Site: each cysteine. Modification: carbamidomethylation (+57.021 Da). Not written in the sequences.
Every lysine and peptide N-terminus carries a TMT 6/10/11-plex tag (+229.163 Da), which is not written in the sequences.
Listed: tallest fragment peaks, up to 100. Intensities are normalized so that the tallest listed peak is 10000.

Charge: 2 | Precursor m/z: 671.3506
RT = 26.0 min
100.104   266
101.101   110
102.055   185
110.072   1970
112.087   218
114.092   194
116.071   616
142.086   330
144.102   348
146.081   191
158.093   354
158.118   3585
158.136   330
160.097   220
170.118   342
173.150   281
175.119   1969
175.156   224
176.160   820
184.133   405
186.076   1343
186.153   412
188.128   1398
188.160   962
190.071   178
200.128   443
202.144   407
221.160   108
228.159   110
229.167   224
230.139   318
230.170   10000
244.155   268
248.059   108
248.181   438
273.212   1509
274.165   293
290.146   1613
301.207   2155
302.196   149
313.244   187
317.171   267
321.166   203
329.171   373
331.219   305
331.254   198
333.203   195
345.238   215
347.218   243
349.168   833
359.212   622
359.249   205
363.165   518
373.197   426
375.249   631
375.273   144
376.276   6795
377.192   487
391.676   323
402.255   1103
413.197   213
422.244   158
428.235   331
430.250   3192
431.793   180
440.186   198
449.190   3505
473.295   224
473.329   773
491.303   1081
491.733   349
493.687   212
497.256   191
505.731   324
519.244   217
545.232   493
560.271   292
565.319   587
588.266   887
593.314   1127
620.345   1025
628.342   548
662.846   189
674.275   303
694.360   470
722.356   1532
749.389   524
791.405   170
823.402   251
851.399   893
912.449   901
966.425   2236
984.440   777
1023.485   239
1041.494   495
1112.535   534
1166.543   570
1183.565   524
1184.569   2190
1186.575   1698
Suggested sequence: AEYEEDK
Match probability: 99%
Other contenders: n/a
Precursor mass error: +0.1 ppm
Intensity explained: 46%
Backbone bonds with an ion: 6 of 6
Stretches of unproven order: none
Explained peaks: immonium E (102.055), cleaved tag (230.170), a1 (273.212), b1 (301.207), y1-NH3 (359.249), y1 (376.276), a2 (402.255), b2 (430.250), y2-H2O (473.295), y2 (491.303), a3 (565.319), b3 (593.314), y3 (620.345), a4 (694.360), b4 (722.356), y4 (749.389), a5 (823.402), b5 (851.399), y5 (912.449), b6 (966.425), y6-H2O (1023.485), y6 (1041.494)

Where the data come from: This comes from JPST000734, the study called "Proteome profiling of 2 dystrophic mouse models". The sample was prepared from Mus musculus. Sample conditions: strain: C57BL/6 background; material: tibialis anterior muscle; health: mixed: healthy and Duchenne muscular dystrophy models; time: 16 weeks of age; multiplexed genotypes: wild type, mdx, mdx52 (3 mice each); fraction: IEF fraction 21. Proteolysis was carried out with trypsin. The fragmentation method was HCD, and the measurements were made on Q Exactive.